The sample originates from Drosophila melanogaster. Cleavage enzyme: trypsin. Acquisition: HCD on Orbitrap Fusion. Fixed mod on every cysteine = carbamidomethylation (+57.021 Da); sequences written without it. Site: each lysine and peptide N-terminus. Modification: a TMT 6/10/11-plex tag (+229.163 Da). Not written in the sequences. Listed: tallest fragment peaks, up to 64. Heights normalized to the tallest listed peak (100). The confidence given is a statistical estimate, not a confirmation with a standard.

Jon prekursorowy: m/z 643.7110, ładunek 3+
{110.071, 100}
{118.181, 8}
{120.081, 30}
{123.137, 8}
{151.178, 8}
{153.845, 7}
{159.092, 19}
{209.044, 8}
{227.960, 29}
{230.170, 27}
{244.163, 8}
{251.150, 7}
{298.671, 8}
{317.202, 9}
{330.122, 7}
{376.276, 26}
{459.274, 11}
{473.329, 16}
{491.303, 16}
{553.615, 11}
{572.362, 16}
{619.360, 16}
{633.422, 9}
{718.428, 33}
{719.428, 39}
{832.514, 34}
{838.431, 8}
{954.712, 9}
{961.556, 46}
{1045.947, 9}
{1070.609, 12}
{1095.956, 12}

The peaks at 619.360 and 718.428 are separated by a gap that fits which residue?
The interval measures 99.068 and matches valine (V), residue mass 99.068.

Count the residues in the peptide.
Number of residues: 12.

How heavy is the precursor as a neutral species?
(m/z − 1.00728) × 3 = 1928.111 Da.

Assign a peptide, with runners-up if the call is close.
QTLFIEHIVQDK - 99%

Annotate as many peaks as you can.
immonium H = 110.071, immonium F = 120.081, tag ion = 230.170, int(HI) = 251.150, y1 = 376.276, b2 = 459.274, y2 = 491.303, b3 = 572.362, y3 = 619.360, y4 = 718.428, b4 = 719.428, b5 = 832.514, b6 = 961.556

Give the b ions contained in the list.
b2, b3, b4, b5 and b6.